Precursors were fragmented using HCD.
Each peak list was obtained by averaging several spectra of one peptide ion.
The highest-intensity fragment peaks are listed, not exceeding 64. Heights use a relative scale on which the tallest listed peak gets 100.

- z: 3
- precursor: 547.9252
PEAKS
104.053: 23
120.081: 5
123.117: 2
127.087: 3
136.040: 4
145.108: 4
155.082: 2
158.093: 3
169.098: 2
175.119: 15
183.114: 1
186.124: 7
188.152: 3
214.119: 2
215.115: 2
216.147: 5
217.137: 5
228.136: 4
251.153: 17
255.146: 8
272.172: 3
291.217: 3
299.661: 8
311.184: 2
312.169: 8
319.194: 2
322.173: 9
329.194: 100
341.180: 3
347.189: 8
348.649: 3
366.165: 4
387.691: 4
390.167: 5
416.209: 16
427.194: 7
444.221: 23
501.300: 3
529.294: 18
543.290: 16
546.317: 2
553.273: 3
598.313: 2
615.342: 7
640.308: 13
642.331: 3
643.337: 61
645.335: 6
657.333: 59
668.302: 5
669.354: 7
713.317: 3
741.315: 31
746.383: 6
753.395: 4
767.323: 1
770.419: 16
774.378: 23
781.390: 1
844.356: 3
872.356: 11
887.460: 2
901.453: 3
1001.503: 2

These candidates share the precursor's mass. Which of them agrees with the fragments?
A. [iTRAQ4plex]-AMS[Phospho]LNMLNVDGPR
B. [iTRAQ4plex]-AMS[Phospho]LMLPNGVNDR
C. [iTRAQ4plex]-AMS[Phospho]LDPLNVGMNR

It is A, [iTRAQ4plex]-AMS[Phospho]LNMLNVDGPR. The counts of b and y ions that match are 12 for A, 3 for B and 3 for C.

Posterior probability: 0.99
Peaks accounted for:
  329.194 y3+
  643.337 b5-H3PO4+
  657.333 y6+
  741.315 b5+
  444.221 y4+
  104.053 imm. M
  774.378 b6-H3PO4+
  529.294 b4-H3PO4+
  543.290 y5+
  770.419 y7+
  416.209 b3-H3PO4+
  175.119 y1+
  640.308 y6-NH3+
  872.356 b6+
  255.146 y2-NH3+
  312.169 y3-NH3+
  347.189 b2+
  427.194 y4-NH3+
  186.124 internal NV-CO
  216.147 b1+
  753.395 y7-NH3+
  228.136 internal LN
  145.108 whole tag
  127.087 internal GP-CO
  713.317 a5+
  158.093 y1-NH3+
  901.453 y8+
  188.152 a1+
  844.356 a6+
  272.172 y2+
  214.119 internal NV
  887.460 b7-H3PO4+
  155.082 internal GP
  1001.503 b8-H3PO4+
  311.184 y3-H2O+
  319.194 a2+